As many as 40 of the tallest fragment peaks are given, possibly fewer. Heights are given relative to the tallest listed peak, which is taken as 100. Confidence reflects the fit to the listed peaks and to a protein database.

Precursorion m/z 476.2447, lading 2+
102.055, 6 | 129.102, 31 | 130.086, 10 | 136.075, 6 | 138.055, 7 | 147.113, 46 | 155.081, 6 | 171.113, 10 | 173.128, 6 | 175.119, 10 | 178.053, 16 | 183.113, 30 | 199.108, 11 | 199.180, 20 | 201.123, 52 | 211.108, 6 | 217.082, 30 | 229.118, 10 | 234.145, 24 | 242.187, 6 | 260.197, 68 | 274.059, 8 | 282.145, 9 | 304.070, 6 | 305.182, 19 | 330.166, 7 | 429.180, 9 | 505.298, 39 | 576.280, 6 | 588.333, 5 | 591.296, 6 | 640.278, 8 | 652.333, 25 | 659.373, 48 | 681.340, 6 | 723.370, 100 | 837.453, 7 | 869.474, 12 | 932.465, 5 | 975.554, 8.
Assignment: EVAM[Oxidation]SIASK - secure, 99%
Formula: C39H70N10O15S | Calculated monoisotopic mass: 950.4743 Da | Bond coverage: 6 of 8 | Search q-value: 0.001 | Neutral mass: 950.475 Da | Residues whose order the peaks leave open: E1-V2, S5-I6
Peak annotations:
  102.055 a1
  129.102 y1-H2O
  130.086 y1-NH3
  147.113 y1
  171.113 internal VA
  201.123 a2
  211.108 b2-H2O
  229.118 b2
  234.145 y2
  282.145 b3-H2O
  305.182 y3
  429.180 b4-H2O
  505.298 y5
  588.333 y6-CH4SO
  652.333 y6
  659.373 y7-CH4SO
  723.370 y7

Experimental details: Derived from Nicotiana benthamiana. Sample details: material: leaf nuclear fractions and isolated Cajal bodies; extract: fluorescence-activated sorted nuclei and particles, crosslink reversed; method: label-free, Orbitrap Exploris 480, top20 HCD; pooled peak list. Proteins were proteolysed with trypsin. These are deconvoluted peaks, so an ion of higher charge, the precursor included, can appear at its 1+ m/z.